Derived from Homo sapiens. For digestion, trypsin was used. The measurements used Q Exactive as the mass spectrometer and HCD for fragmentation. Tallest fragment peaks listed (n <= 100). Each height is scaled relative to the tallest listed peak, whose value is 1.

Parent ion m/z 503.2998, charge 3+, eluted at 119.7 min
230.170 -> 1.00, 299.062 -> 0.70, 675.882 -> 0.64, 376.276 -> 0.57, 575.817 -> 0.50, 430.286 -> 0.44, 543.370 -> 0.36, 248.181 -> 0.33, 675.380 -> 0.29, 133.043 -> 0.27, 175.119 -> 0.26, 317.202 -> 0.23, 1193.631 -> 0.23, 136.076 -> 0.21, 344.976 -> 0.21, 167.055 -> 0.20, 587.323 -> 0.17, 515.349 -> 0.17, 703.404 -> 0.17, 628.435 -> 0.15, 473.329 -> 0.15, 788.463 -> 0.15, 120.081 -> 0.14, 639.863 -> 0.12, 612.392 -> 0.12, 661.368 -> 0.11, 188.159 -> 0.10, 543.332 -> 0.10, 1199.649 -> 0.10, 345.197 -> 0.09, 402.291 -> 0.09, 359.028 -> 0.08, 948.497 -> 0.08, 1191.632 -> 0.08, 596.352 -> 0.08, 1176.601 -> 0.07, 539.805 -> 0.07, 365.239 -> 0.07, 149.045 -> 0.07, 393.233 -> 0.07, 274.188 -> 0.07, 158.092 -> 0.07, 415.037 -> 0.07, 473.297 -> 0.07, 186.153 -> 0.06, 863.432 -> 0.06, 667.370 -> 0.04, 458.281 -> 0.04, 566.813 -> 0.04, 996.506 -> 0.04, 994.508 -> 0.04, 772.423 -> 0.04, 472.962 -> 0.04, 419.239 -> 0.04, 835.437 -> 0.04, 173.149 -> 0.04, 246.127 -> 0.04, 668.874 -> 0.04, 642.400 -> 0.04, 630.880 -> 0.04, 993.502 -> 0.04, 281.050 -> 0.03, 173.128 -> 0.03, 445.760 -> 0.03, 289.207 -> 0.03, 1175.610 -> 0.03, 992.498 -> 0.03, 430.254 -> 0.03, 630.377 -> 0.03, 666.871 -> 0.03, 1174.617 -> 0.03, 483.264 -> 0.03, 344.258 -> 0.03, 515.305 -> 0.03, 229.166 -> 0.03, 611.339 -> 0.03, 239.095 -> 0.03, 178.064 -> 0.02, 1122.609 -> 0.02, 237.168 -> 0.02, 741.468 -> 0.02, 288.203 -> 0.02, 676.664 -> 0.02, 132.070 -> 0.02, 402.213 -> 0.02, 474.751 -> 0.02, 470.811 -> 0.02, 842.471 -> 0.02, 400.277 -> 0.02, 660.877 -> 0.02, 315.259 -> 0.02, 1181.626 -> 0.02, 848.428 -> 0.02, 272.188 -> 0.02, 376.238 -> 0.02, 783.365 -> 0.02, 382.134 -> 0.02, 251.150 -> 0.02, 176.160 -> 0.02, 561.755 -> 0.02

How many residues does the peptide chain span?
Its length is 8 residues.

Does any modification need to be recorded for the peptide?
Yes (a TMT 6/10/11-plex tag on the N-terminus, carbamidomethylation on C4, carbamidomethylation on C5 and a TMT 6/10/11-plex tag on K8).

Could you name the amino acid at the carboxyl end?
Lysine, i.e. K.

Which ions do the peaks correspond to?
* 376.276 = y1
* 483.264 = y5²⁺
* 539.805 = y6²⁺
* 596.352 = y7²⁺
* 317.202 = b1
* 430.286 = b2
* 543.370 = b3
* 703.404 = b4
* 863.432 = b5
* 566.813 = b7²⁺
* 515.349 = y2-NH3
* 628.435 = y3-NH3
* 788.463 = y4-NH3
* 948.497 = y5-NH3
* 474.751 = y5-NH3²⁺
* 289.207 = a1
* 402.291 = a2
* 835.437 = a5
* 133.043 = imm C(cam)
* 230.170 = intact tag

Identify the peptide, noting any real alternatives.
[+229.1629]-SILC[+57.0215]C[+57.0215]LRK[+229.1629]
Est. probability: 0.99

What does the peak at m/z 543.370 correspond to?
Ion: b3. m/z: 543.370. Corresponds to the first 3 residues (SIL), charge 1+.

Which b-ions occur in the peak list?
b1, b2, b3, b4, b5 and b7.

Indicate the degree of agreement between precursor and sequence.
Error -0.3 ppm vs. calculated m/z 503.3000.